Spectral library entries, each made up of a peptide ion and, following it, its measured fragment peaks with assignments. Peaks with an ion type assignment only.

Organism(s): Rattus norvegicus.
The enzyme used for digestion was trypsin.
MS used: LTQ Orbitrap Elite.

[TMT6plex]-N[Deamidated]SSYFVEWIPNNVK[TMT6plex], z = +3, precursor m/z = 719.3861
102.05 8 imm. E
120.08 25 imm. F
136.08 8 imm. Y
159.09 100 imm. W
212.10 19 PN internal
230.17 43 cleaved tag
326.15 13 PNN internal
345.20 21 b1
376.28 49 y1
475.34 12 y2
589.39 20 y3
682.33 20 b4
800.48 80 y5
829.39 55 b5
928.46 29 b6
1057.51 62 b7
Estimated probability: 99%

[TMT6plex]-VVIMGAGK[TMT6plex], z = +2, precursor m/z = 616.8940
185.16 2 VI-28 internal
213.16 2 VI internal
230.17 100 cleaved tag
301.24 40 a1
329.24 64 b1
376.28 14 y1
400.31 9 a2
428.31 60 b2
433.30 20 y2
504.33 10 y3
513.40 6 a3
541.39 36 b3
561.36 39 y4
644.43 2 a4
672.43 14 b4
692.40 37 y5
729.45 11 b5
772.50 3 a6
800.49 8 b6
805.48 29 y6
857.51 3 b7
904.55 31 y7
Estimated probability: 99%

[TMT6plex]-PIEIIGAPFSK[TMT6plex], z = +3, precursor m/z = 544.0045
120.08 25 imm. F
230.17 100 cleaved tag
354.22 28 y4(2+)
376.28 43 y1
440.31 14 b2
463.31 82 y2
569.35 86 b3
610.38 65 y3
654.44 11 a4
664.42 12 b4-18
682.43 79 b4
707.43 73 y4
795.52 9 b5
835.49 18 y6
852.54 49 b6
895.58 14 a7
923.58 21 b7
Estimated probability: 99%

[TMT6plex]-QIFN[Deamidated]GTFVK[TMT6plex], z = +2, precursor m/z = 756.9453
120.08 6 imm. F
230.17 100 cleaved tag
330.23 23 a1
358.23 63 b1
376.28 38 y1
443.32 13 a2
471.31 23 b2
475.34 14 y2
590.38 3 a3
618.38 12 b3
622.41 11 y3
723.46 4 y4
733.41 39 b4
748.44 4 precursor-17(2+)
780.48 37 y5
790.43 6 b5
873.47 3 b6-18
891.48 13 b6
895.51 13 y6
1010.55 4 a7
1020.53 3 b7-18
1038.55 8 b7
1042.58 18 y7
1137.61 6 b8
1155.66 11 y8
Estimated probability: 99%

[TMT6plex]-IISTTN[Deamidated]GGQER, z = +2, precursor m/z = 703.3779
158.09 9 y1-17
175.12 43 y1
230.17 73 cleaved tag
287.14 4 y2-17
304.16 4 y2
315.26 32 a1
343.25 46 b1
428.34 6 a2
456.34 22 b2
489.24 3 y4
528.25 3 y5-18
529.24 6 y5-17
543.37 8 b3
546.26 100 y5
626.41 4 b4-18
643.28 9 y6-18
644.26 3 y6-17
644.42 9 b4
661.29 18 y6
745.47 8 b5
762.34 6 y7
860.49 22 b6
950.42 15 y9
974.53 3 b8
1063.50 24 y10
Estimated probability: 99%